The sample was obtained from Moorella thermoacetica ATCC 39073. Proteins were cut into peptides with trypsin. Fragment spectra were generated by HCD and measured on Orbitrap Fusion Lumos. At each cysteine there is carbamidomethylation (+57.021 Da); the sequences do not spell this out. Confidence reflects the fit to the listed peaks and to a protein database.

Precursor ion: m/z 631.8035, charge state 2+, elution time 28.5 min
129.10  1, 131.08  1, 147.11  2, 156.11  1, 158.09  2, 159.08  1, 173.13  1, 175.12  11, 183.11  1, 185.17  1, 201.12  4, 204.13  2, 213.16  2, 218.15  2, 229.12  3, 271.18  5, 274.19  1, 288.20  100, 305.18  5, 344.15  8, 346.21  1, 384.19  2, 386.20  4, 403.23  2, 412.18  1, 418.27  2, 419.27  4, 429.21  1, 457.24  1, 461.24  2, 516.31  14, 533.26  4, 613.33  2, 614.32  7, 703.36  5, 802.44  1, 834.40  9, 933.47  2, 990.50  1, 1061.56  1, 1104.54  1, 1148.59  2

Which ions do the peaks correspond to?
* 147.11 = y1
* 218.15 = y2
* 533.26 = y5
* 703.36 = y7
* 834.40 = y8
* 933.47 = y9
* 1104.54 = y11
* 159.08 = b2
* 429.21 = b5
* 129.10 = y1-H2O
* 201.12 = y2-NH3
* 614.32 = y6-H2O
* 412.18 = b5-NH3
* 131.08 = a2

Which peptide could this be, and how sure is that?
GTGNVMAVGEEAK [confident, 99%]

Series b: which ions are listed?
b2 and b5.

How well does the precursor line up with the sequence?
The m/z should be 631.8059 in theory, so the error is -3.8 ppm.